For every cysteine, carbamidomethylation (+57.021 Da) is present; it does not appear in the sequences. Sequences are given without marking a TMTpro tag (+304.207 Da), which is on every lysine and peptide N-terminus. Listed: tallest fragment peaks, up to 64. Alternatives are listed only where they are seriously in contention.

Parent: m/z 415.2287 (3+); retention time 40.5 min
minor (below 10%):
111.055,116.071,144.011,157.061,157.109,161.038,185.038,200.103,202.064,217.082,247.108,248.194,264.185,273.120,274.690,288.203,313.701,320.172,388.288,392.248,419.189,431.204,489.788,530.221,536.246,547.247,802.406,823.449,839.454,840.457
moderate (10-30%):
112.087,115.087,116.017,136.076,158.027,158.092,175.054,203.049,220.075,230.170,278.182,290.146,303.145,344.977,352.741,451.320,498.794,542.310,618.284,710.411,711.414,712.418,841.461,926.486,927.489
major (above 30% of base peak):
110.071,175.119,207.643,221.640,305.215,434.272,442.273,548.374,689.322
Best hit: HLAAQEDR
Probability: 99%
Competing matches: -
Modifications: only the fixed ones; Precursor error: +0.1 ppm; Bond coverage: 7 of 7; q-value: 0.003; Protein's organism: Homo sapiens; Precursor neutral mass: 1242.664 Da; Stretches of unproven order: none
Peak assignments:
442.273  b1
175.119  y1
110.071  imm. H
221.640  b1++
689.322  y6
305.215  cleaved tag
618.284  y5
290.146  y2
158.092  y1-NH3
112.087  imm. R-NH3
278.182  b2++
547.247  y4
802.406  y7
530.221  y4-NH3
419.189  y3
273.120  y2-NH3
313.701  b3++
157.109  y1-H2O

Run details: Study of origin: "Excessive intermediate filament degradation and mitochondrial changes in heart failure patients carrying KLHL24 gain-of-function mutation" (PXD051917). organism=Homo sapiens. The proteins were cleaved with trypsin. Acquisition: HCD on Orbitrap Exploris 480.